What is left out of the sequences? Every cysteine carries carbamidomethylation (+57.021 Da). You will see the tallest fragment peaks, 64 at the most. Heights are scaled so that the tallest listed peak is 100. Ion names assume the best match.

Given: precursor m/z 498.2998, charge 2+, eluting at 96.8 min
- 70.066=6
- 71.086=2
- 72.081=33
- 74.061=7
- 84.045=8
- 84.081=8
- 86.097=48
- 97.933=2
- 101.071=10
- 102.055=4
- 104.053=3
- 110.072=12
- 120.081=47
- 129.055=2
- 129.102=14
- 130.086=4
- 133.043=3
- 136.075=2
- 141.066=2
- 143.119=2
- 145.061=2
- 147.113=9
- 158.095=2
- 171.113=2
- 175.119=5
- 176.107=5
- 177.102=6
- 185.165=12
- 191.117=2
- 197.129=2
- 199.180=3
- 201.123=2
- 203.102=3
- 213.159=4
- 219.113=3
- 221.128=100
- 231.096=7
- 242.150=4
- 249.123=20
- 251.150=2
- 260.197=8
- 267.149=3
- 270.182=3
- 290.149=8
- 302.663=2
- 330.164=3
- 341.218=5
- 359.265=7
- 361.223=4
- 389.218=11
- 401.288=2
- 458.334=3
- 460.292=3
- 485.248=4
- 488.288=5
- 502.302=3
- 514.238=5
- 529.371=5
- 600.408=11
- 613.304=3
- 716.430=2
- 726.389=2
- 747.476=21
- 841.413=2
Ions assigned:
- y(1), 147.113
- y(2), 260.197
- y(3), 359.265
- y(4), 458.334
- y(5), 529.371
- y(6), 600.408
- y(7), 747.476
- b(2), 249.123
- y(1)-18, 129.102
- y(1)-17, 130.086
- a(1), 74.061
- a(2), 221.128
- internal AV-28, 143.119
- internal AV, 171.113
- internal FA-28, 191.117
- internal FA, 219.113
- internal AAV, 242.150
- internal AVV, 270.182
- internal FAA, 290.149
- internal AAVV, 341.218
- internal FAAV, 389.218
- immonium V, 72.081
- immonium K-17, 84.081
- immonium L/I, 86.097
- immonium F, 120.081
Suggested sequence: TFFAAVVLK (prob. 0.99)
Bond coverage: 7 of 8 | Organism: Nematostella vectensis | Measured neutral mass: 994.585 Da | Order not fixed by the main ion series: T1-F2
Likely interfering peptide: VLTEVIDLVSHDR (3+, m/z 499.28): y(1) 175.119, b(2) 213.159, y(4) 514.238, y(5) 613.304, y(6) 726.389, y(7) 841.413

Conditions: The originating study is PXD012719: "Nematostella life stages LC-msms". In terms of species, the sample is from Nematostella vectensis. Digestion: trypsin. Spectra were acquired by HCD fragmentation; the instrument was Q Exactive.